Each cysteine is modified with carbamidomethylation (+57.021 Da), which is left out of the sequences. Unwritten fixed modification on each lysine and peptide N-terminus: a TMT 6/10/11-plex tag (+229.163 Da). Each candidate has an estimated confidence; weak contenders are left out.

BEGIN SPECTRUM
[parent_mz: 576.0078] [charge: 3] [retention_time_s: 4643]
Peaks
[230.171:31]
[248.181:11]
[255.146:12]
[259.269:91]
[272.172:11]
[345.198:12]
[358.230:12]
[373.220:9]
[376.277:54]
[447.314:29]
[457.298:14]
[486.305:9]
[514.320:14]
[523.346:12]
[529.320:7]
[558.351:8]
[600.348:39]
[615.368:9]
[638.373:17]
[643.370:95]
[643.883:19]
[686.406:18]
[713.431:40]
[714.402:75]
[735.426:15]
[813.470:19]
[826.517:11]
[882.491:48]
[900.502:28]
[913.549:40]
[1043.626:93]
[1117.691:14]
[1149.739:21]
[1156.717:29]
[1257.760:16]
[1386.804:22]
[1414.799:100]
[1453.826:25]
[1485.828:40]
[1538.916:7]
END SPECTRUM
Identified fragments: 272.172 (y2 +PR) | 373.220 (y3 +T) | 486.305 (y4 +L) | 600.348 (y5 +N) | 713.431 (y6 +L) | 826.517 (y7 +I) | 913.549 (y8 +S) | 358.230 (b1 +Q) | 457.298 (b2 +V) | 514.320 (b3 +G) | 714.402 (b5 +EA) | 813.470 (b6 +V) | 900.502 (b7 +S) | 255.146 (y2-NH3) | 882.491 (b7-H2O) | 686.406 (a5) | 230.171 (intact tag)
Call: QVGEAVSILNLTPR - 99%
PTMs: only the fixed ones
Mass error: +1.6 ppm
Share of listed intensity explained: 37%
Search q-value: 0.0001
Protein: Large ribosomal subunit protein uL22 (rplV, P42060)
Residues the ladder does not order: E4-A5, P13-R14

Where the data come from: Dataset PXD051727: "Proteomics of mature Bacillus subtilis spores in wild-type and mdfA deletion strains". The biological source of the sample is Bacillus subtilis PY79. Conditions of this sample: strain: PY79; material: mature spores; extract: high pH reversed-phase peptide fraction; fraction: 5. Enzyme: trypsin. The instrument was Orbitrap Fusion.